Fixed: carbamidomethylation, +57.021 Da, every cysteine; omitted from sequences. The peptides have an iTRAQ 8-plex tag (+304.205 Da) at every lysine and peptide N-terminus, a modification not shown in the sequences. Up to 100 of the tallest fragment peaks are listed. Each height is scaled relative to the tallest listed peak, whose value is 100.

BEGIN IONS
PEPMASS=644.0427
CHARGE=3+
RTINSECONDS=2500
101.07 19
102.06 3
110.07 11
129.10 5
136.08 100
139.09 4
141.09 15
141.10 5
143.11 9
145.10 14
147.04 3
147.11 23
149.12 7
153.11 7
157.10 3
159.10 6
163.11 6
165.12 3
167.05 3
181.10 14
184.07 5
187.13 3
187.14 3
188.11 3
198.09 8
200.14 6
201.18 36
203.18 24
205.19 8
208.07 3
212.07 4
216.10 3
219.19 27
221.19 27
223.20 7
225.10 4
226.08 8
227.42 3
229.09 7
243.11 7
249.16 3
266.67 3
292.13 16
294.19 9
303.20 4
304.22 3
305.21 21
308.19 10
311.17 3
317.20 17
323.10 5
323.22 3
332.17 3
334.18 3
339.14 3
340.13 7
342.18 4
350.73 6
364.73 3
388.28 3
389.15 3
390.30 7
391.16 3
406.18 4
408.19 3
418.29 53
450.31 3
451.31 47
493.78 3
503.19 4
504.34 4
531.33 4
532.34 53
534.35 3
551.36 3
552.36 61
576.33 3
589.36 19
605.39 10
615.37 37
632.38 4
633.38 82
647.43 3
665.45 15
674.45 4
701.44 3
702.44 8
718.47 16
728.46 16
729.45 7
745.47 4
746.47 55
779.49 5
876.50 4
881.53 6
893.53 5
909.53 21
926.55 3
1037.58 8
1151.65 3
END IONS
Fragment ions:
451.31: y(1) +K
552.36: y(2) +T
665.45: y(3) +L
779.49: y(4) +N
893.53: y(5) +N
418.29: b(1) +L
532.34: b(2) +N
633.38: b(3) +T
746.47: b(4) +I
909.53: b(5) +Y
1037.58: b(6) +Q
534.35: y(2)-H2O
647.43: y(3)-H2O
876.50: y(5)-NH3
615.37: b(3)-H2O
728.46: b(4)-H2O
390.30: a(1)
504.34: a(2)
605.39: a(3)
718.47: a(4)
881.53: a(5)
229.09: internal NN
243.11: internal QN
292.13: internal YQ
101.07: imm. Q
136.08: imm. Y
305.21: tag ion
Sequence: LNTIYQNNLTK
Est. probability: 0.99
Molecular formula: C72[13C]14H144N22[15N]2O25
Error: -4.3 ppm
Explained intensity: 57%
Bond coverage: 10 of 10
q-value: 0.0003
Order taken from the database: none

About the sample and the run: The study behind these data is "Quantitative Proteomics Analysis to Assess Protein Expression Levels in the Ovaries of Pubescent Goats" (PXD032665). Taxon: Capra hircus. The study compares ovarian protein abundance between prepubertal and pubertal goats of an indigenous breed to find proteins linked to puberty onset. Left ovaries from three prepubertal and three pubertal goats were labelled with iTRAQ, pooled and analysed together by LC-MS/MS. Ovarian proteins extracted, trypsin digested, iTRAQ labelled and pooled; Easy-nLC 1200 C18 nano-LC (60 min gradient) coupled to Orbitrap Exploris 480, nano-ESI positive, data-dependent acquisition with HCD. Experimental condition: strain: Anhui white goat; material: ovary; itraq mix: prepubertal and pubertal ovaries. Peptides were produced with trypsin as the protease.